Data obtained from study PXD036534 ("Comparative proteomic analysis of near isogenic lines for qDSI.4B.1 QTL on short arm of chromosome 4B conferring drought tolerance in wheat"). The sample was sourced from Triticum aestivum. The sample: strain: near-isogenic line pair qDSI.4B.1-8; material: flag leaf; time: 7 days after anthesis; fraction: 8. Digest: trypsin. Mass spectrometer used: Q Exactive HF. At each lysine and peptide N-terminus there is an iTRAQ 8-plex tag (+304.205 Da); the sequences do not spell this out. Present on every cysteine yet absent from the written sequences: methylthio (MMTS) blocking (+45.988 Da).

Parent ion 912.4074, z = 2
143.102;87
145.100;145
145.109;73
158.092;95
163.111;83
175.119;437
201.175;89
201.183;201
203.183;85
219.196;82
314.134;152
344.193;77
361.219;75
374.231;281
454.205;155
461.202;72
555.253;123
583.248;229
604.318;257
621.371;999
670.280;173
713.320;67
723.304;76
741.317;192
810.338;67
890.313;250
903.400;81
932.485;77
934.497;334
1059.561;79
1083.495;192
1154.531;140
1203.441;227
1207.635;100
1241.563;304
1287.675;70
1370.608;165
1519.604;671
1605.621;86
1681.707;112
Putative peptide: CESACPTDFLSVR - 99%
Precursor error: -1.4 ppm
Matched intensity: 64%
Bond coverage: 8 of 12
Observed mass: 1822.800 Da
Stretches of unproven order: P6-D8, F9-L10, S11-V12
Matched peaks:
y5: 621.37
y1: 175.12
y8: 934.50
y11: 1241.56
b5: 890.31
b2: 583.25
b8: 1203.44
y9: 1083.50
b4: 741.32
b3: 670.28
y12: 1370.61
b1: 454.21
internal-PTD: 314.13
y10: 1154.53
a2: 555.25
y1-NH3: 158.09
precursor-H2O^2: 903.40
y3-NH3: 344.19
b4-H2O: 723.30
y3: 361.22
internal-PTDF: 461.20
a4: 713.32